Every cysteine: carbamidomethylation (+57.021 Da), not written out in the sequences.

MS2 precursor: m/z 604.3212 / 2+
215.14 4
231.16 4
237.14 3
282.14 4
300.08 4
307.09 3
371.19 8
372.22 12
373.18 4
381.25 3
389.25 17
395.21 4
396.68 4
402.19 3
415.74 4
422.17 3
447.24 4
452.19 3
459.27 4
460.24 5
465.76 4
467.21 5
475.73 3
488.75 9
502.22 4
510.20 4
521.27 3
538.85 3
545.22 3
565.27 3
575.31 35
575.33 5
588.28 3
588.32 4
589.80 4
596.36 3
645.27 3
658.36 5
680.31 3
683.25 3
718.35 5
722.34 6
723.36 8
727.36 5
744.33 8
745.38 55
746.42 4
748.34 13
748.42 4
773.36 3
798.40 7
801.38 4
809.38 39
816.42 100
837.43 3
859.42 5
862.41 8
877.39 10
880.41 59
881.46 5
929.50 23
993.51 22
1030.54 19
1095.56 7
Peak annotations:
389.25	y3+ +TLR
575.31	y5+ +GE
722.34	y6+ +M[Oxidation]
809.38	y7+ +S
880.41	y8+ +A
993.51	y9+ +L
215.14	b2+ +IT
372.22	y3-NH3+
745.38	y7-CH4SO+
396.68	y7-NH3++
816.42	y8-CH4SO+
862.41	y8-H2O+
929.50	y9-CH4SO+
1030.54	y10-CH4SO+
381.25	b4-H2O+
801.38	b8-H2O+
ID: ITLASM[Oxidation]GETLR [confident, 99%]
Mods: oxidation on M6
Elemental formula: C50H90N14O18S
Precursor error: +0.0 ppm
Backbone bonds with an ion: 6 of 10
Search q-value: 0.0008
Neutral mass: 1206.628 Da

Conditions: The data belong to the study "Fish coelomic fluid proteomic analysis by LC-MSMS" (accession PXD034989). Enzyme: trypsin. Mass spectrometer used: timsTOF Pro.